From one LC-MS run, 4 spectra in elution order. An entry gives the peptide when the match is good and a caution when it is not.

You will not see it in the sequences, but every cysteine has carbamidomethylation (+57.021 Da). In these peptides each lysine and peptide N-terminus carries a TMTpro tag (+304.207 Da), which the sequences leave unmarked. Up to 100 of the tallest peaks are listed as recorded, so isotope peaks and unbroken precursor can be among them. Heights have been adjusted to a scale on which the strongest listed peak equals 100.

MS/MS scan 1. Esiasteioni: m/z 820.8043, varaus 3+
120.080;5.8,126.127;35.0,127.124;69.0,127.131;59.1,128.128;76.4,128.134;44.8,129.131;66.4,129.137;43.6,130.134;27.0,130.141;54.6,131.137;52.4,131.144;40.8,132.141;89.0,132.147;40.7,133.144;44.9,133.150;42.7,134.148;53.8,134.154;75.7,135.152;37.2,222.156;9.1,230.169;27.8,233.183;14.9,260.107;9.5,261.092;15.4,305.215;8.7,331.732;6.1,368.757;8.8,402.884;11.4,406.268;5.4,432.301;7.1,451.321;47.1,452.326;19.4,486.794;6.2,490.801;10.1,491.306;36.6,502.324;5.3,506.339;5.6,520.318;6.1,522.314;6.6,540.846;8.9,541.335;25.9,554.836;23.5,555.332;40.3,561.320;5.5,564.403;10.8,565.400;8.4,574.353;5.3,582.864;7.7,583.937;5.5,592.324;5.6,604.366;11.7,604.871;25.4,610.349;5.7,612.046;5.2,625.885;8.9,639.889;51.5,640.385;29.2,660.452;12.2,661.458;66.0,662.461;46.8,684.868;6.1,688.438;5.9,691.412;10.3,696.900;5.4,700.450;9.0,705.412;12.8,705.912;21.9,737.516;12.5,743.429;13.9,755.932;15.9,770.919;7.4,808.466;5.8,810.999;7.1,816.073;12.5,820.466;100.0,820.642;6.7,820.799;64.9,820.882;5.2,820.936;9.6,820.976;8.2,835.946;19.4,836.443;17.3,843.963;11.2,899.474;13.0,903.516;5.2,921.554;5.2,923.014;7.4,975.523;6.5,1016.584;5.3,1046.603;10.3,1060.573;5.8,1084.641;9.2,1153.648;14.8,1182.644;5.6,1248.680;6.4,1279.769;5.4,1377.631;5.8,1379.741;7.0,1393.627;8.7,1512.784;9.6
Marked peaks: no assignments
What it could be: unassigned

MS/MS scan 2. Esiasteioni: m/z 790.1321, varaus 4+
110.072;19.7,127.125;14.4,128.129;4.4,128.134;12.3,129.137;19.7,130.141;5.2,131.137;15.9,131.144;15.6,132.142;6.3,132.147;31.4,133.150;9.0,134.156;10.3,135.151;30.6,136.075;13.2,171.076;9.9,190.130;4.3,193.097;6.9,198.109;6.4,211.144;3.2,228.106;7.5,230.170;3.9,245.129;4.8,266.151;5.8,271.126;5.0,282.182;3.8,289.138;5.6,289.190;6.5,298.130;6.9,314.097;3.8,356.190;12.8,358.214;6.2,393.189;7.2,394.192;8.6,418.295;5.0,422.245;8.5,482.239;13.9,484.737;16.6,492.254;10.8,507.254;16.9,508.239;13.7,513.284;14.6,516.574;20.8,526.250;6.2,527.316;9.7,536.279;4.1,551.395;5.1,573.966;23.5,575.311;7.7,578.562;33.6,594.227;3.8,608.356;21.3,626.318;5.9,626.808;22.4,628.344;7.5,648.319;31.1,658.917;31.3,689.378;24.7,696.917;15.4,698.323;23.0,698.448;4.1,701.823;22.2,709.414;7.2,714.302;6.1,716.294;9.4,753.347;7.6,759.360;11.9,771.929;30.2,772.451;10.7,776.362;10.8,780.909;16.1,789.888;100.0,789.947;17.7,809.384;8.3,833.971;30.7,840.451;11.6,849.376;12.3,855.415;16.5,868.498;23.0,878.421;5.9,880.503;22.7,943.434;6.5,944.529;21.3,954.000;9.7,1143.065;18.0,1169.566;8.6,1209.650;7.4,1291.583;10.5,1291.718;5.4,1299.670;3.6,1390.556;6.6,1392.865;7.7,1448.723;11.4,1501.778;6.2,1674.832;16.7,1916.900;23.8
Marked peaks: no assignments
What it could be: not identified

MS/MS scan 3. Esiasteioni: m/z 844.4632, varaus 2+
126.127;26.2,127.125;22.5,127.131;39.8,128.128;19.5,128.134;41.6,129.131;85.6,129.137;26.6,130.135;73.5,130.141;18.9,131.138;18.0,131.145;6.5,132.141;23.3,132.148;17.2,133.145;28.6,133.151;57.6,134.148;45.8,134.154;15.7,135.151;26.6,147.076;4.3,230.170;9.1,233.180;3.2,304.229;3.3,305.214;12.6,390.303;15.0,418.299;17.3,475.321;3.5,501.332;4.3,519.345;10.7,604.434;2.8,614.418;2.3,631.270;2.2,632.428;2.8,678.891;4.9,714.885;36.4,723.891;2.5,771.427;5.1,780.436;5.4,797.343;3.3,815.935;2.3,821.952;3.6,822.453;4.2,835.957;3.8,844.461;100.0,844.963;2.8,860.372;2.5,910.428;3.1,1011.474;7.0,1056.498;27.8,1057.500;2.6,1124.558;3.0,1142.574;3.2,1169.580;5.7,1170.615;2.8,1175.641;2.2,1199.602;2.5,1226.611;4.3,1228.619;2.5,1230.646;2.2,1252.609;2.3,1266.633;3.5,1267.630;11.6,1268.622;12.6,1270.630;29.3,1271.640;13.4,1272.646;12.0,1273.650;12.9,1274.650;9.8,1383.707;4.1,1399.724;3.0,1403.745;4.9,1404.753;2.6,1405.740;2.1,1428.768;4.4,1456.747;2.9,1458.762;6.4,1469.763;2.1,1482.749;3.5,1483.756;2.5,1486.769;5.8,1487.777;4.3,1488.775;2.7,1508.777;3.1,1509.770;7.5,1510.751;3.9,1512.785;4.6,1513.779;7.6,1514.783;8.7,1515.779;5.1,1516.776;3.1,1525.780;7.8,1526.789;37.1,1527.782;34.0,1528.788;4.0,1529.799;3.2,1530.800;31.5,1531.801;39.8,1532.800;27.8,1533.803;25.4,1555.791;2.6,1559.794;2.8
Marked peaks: no assignments
What it could be: unknown

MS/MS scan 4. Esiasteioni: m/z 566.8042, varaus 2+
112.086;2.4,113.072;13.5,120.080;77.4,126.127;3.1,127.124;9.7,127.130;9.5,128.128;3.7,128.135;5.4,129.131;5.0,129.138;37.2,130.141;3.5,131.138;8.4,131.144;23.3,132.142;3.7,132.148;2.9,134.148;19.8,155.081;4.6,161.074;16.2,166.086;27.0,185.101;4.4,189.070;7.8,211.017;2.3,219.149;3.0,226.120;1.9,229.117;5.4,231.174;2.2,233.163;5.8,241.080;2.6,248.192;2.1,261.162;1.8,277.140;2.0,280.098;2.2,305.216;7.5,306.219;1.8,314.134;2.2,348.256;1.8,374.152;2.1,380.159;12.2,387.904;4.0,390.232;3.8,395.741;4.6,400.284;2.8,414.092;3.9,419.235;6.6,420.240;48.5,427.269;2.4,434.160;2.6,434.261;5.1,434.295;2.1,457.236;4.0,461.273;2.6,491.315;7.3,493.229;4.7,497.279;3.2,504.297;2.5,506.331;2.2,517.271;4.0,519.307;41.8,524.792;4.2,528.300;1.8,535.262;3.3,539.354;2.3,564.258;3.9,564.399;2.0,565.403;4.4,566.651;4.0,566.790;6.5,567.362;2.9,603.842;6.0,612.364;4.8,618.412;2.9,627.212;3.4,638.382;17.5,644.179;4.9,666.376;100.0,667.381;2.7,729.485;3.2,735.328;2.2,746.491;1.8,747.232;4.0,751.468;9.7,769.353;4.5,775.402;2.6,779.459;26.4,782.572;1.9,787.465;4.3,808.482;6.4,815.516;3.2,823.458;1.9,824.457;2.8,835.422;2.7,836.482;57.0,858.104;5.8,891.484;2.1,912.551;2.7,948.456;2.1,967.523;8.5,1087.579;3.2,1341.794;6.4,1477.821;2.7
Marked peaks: no assignments
What it could be: unassigned

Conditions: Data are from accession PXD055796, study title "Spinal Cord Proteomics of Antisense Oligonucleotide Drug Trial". Sample species: Homo sapiens. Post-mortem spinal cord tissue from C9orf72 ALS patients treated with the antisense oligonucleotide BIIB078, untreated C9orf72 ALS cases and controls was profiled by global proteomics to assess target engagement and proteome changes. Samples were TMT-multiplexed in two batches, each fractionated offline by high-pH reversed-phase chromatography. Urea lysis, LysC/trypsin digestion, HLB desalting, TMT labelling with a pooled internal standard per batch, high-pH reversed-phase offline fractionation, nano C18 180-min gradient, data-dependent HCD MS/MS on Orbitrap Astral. Experimental condition: run type: fraction series; material: spinal cord tissue; extract: high-pH reversed-phase peptide fraction; fraction: 05. Enzymatic digestion was performed using trypsin. Spectra were recorded on Orbitrap Astral using HCD fragmentation.